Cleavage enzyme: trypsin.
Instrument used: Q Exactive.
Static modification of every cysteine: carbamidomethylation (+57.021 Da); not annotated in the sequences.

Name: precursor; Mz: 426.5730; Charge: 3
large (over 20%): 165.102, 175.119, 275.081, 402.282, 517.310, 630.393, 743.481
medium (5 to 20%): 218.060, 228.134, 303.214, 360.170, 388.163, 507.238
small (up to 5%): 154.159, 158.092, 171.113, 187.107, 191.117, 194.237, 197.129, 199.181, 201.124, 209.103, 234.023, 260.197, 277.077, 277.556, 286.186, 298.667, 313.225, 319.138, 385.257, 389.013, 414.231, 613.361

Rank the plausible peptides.
  FCGGLILDVKR [0.99]

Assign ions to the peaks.
630.39 is y5, 517.31 is y4, 402.28 is y3, 275.08 is int(CGG), 743.48 is y6, 175.12 is y1, 228.13 is int(GGL), 218.06 is int(CG), 303.21 is y2, 388.16 is int(CGGL), 613.36 is y5-NH3, 385.26 is y3-NH3, 286.19 is y2-NH3, 171.11 is int(GL), 158.09 is y1-NH3